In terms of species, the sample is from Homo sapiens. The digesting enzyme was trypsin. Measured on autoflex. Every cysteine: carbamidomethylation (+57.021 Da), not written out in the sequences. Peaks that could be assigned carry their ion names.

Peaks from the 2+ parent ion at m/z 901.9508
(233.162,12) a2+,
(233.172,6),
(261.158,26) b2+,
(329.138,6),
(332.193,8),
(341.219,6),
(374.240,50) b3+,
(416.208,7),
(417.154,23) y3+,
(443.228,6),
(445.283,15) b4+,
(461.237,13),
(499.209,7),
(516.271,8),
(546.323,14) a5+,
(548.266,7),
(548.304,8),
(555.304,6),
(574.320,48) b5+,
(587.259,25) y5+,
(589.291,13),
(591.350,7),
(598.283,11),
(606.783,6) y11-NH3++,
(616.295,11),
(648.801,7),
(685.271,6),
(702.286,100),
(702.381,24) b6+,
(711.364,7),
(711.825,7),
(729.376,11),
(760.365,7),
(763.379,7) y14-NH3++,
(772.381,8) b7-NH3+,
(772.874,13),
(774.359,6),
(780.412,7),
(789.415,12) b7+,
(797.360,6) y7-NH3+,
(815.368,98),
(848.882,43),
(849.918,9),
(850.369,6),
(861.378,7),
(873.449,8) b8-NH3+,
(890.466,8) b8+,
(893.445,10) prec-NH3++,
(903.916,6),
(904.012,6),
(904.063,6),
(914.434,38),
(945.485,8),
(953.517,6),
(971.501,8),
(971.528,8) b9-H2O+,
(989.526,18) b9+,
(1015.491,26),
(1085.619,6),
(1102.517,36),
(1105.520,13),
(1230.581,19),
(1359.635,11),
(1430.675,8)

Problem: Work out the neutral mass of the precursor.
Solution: From (m/z − 1.00728) × 2 we get 1801.887 Da.

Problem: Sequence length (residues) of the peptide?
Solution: Length: 16 residues.

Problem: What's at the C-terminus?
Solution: Histidine, written H.

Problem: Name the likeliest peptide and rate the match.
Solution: FILAEQSTVINGITCH (0.99)

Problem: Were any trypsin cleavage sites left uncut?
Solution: No missed sites.

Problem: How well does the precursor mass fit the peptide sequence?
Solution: theoretical_mz=901.9589; error=-9.0 ppm.

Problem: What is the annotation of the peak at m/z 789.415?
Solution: The ion b7+ gives the peak at m/z 789.415; it corresponds to the first 7 residues (FILAEQS), charge 1+.

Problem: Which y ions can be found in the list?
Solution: y3 and y5.